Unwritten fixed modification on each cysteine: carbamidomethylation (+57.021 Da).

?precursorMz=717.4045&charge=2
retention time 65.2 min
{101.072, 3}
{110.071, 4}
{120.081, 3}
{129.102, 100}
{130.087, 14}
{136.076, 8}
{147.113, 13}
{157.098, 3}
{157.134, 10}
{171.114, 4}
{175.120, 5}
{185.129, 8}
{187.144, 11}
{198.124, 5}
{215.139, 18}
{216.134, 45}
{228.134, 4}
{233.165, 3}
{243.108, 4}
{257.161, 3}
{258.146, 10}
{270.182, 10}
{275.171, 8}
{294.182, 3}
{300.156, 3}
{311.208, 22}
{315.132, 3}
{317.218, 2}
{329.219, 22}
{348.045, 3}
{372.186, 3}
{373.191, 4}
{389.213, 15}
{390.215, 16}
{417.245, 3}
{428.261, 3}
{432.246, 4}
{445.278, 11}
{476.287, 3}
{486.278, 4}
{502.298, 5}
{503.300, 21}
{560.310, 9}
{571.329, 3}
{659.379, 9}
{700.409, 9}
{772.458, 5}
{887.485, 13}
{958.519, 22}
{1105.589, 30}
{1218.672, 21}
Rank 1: SKLFADIVDQAVK (secure)
Elemental formula: C65H108N16O20
Calculated mass: 1432.7926 Da
Mass error: +1.3 ppm
Explained intensity: 64%
Cleavages seen: 10 of 12
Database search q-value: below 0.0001
Precursor neutral mass: 1432.794 Da
Stretches of unproven order: S1-K2, A11-V12
Fragment assignments:
y1+ 147.113
y3+ 317.218
y4+ 445.278
y5+ 560.310
y6+ 659.379
y7+ 772.458
y8+ 887.485
y9+ 958.519
y10+ 1105.589
y11+ 1218.672
b2+ 216.134
b3+ 329.219
b4+ 476.287
y1-H2O+ 129.102
y1-NH3+ 130.087
b2-H2O+ 198.124
b3-H2O+ 311.208
AV internal 171.114
ADI internal 300.156
DQA internal 315.132
immonium Q 101.072
immonium F 120.081

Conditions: Species: Microbacterium sp. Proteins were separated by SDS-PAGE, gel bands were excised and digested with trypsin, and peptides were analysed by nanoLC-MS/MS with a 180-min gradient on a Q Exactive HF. Experimental condition: strain: HG3. Enzymatic digestion was performed using trypsin. MS used: Q Exactive HF.